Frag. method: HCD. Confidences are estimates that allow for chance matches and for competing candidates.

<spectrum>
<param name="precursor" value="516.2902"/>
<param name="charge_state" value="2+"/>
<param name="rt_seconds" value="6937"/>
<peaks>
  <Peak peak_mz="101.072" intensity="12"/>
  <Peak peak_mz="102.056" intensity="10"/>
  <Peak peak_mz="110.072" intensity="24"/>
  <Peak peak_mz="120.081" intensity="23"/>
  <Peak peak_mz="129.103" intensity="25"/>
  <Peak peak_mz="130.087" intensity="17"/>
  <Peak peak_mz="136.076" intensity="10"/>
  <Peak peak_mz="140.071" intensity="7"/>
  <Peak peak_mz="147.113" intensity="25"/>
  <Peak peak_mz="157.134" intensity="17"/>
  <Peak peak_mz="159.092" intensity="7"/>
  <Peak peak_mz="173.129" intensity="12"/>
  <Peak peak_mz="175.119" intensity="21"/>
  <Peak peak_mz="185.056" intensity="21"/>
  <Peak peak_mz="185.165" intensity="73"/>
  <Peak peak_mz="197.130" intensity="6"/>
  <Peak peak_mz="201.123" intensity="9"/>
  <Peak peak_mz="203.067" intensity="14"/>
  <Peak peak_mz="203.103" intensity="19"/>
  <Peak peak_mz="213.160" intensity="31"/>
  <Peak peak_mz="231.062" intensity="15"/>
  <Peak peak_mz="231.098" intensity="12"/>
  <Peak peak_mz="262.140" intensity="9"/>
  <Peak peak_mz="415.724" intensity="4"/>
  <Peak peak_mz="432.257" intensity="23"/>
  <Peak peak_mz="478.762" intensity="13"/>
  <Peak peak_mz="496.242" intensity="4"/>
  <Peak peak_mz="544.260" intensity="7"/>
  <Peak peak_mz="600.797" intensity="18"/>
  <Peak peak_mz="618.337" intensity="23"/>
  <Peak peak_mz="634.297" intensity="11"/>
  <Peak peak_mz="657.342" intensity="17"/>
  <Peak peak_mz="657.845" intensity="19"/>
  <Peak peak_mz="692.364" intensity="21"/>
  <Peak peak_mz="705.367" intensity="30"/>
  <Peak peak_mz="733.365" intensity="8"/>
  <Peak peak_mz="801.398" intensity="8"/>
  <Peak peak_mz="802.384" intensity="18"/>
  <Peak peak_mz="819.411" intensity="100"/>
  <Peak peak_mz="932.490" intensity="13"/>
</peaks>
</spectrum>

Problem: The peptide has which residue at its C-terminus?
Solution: R, that is, arginine.

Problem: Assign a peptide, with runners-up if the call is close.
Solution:
#1 VLNSWSIGR	0.99

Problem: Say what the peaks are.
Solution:
m/z 175.119: y_1
m/z 432.257: y_4
m/z 618.337: y_5
m/z 705.367: y_6
m/z 819.411: y_7
m/z 932.490: y_8
m/z 213.160: b_2
m/z 801.398: y_7-H2O
m/z 802.384: y_7-NH3
m/z 185.165: a_2
m/z 173.129: internal SI-CO
m/z 201.123: internal SI
m/z 159.092: W immonium

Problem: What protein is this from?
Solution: Proline-, glutamic acid- and leucine-rich protein 1 (PELP1, Q8IZL8), residues 405 to 413.

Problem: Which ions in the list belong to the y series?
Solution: y1, y4, y5, y6, y7 and y8.

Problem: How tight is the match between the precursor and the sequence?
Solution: Using the theoretical m/z of 516.2853, one obtains an error of +9.6 ppm.

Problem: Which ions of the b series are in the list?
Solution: b2.